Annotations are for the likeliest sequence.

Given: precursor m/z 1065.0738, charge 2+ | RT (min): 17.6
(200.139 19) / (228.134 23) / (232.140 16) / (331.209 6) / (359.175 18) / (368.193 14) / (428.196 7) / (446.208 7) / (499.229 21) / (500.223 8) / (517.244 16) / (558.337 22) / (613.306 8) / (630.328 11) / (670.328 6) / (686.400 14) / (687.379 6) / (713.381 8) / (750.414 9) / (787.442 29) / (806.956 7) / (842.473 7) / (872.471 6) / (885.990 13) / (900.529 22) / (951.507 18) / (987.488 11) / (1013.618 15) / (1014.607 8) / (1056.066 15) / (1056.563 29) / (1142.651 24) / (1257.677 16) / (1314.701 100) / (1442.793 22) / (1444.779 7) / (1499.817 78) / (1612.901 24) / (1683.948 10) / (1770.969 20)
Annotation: 232.140: y2, 1013.618: y10, 1142.651: y11, 1257.677: y12, 1314.701: y13, 1442.793: y14, 1499.817: y15, 750.414: y15²⁺, 1612.901: y16, 806.956: y16²⁺, 1683.948: y17, 842.473: y17²⁺, 951.507: y19²⁺, 228.134: b2, 446.208: b4, 517.244: b5, 630.328: b6, 872.471: b9, 987.488: b10, 713.381: y14-NH3²⁺, 428.196: b4-H2O, 499.229: b5-H2O, 500.223: b5-NH3, 613.306: b6-NH3, 670.328: b7-NH3, 200.139: a2, 1056.066: p-H2O²⁺, 1056.563: p-NH3²⁺
Call: NLM[Oxidation]AALGKGDEVLTQGGLIGR
Match probability: 0.98
Not ruled out: none in contention
Modified residues: oxidation on M3
Precursor mass error: +0.9 ppm
Intensity explained: 75%
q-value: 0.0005

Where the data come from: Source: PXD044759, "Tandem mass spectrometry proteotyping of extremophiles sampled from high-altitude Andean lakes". Sample details: organism: unclassified Chromatiaceae bacterium; strain: isolate SS13; material: cells. Digested with trypsin. The instrument was Q Exactive HF.